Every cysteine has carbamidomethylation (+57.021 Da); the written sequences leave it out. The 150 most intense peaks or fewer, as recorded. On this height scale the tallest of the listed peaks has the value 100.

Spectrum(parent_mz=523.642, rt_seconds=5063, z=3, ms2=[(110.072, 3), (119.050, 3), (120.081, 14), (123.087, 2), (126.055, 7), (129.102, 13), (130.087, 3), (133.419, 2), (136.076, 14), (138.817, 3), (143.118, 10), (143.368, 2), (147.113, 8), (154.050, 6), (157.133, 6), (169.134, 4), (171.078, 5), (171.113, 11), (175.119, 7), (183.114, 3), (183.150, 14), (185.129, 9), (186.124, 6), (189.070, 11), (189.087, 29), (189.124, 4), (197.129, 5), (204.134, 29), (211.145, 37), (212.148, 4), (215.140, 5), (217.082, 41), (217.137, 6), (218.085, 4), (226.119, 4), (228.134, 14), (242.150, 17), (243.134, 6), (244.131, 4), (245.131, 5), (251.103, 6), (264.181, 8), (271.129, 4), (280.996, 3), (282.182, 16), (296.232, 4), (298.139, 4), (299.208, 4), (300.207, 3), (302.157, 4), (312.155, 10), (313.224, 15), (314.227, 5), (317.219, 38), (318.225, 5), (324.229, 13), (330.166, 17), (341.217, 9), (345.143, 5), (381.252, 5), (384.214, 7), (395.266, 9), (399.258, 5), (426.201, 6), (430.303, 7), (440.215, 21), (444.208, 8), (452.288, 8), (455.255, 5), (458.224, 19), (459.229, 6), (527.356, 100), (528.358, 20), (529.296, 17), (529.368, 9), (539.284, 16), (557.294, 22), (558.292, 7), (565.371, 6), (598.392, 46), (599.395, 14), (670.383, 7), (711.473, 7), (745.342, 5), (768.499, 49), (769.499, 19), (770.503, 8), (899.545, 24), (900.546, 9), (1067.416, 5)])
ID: SELAGVIMGLAPLIGK
Confidence: confident
Mods: none
Theoretical neutral mass: 1567.9008 Da
Intensity explained: 80%
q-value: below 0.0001
Measured neutral mass: 1567.904 Da
Labelled peaks:
  129.102 y1-H2O
  130.087 y1-NH3
  143.118 int(GL-CO)
  147.113 y1
  157.133 int(LA-CO)
  171.113 int(GL)
  183.150 int(PL-CO)
  185.129 int(LA)
  186.124 y2-H2O
  189.070 int(MG)
  189.087 a2
  204.134 y2
  211.145 int(PL)
  212.148 int(PL) 13C
  215.140 int(EL-CO)
  217.082 b2
  217.137 int(IM-CO)
  218.085 b2 13C
  228.134 int(AGV)
  242.150 int(LAG)
  243.134 int(EL)
  245.131 int(IM)
  264.181 y5^2+
  282.182 int(LAP)
  299.208 y3-H2O
  312.155 b3-H2O
  317.219 y3
  318.225 y3 13C
  324.229 int(PLI)
  330.166 b3
  341.217 int(LAGV)
  381.252 int(PLIG)
  395.266 int(LAPL)
  430.303 y4
  440.215 b5-H2O
  458.224 b5
  459.229 b5 13C
  527.356 y5
  528.358 y5 13C
  529.296 a6
  539.284 b6-H2O
  557.294 b6
  558.292 b6 13C
  598.392 y6
  599.395 y6 13C
  670.383 b7
  711.473 y7
  768.499 y8
  769.499 y8 13C
  770.503 y8 13C2
  899.545 y9
  900.546 y9 13C

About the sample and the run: Digest: trypsin. Fragment ions were generated by HCD.